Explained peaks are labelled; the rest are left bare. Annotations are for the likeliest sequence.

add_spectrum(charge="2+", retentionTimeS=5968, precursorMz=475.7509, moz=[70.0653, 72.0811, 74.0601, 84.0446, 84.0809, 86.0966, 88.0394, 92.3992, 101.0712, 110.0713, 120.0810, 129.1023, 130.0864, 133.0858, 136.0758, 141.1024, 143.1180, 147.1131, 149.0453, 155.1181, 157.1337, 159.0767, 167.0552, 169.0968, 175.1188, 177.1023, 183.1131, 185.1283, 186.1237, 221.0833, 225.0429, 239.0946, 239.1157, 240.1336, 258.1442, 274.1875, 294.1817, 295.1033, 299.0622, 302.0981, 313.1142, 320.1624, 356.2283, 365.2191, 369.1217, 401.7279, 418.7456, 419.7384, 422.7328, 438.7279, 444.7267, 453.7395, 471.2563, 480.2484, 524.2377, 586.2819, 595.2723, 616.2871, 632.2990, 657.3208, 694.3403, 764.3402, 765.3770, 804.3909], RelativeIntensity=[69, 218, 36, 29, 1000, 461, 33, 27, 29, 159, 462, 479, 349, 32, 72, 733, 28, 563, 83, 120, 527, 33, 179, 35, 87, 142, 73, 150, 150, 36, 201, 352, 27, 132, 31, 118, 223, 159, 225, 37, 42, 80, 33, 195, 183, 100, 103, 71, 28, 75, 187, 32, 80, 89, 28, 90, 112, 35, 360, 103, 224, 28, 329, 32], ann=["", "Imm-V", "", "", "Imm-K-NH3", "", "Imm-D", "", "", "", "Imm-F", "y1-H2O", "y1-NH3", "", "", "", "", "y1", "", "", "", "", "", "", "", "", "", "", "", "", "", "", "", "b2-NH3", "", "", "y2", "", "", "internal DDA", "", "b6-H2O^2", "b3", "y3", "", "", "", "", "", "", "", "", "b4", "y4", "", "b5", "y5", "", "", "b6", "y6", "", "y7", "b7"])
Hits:
1. K[Carbamidomethyl]AVDDAFK - 0.50
2. [Carbamidomethyl]-KAVDDAFK - 0.40
From protein: Small ribosomal subunit protein uS5 (rpsE, P66572); Taxon: Helicobacter pylori

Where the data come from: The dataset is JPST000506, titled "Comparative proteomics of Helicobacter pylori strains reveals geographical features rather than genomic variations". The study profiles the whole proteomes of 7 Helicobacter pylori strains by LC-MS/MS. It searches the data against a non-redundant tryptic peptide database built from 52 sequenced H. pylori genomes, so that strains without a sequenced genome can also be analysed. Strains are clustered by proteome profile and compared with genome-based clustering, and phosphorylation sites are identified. The sample: organism: Helicobacter pylori. The protease used was trypsin.